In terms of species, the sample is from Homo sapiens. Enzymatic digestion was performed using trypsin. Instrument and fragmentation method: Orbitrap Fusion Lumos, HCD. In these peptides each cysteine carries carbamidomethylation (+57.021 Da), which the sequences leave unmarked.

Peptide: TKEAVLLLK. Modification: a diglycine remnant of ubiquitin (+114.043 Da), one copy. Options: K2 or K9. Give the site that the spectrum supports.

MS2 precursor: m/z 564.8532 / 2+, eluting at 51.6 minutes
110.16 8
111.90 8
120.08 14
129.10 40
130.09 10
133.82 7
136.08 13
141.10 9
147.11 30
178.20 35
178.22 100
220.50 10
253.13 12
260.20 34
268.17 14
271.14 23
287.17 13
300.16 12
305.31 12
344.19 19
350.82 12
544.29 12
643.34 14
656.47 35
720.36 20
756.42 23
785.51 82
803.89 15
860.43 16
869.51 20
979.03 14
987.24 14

So it is K2: TK[GG]EAVLLLK. It is K2, and not K9, that fits y2 at 260.20, y6 at 656.47 and y7 at 785.51.

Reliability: 99%
Marked peaks:
y1-H2O: 129.10
y1-NH3: 130.09
y1: 147.11
y2: 260.20
b2: 344.19
b5: 643.34
y6: 656.47
b6: 756.42
y7: 785.51
b7: 869.51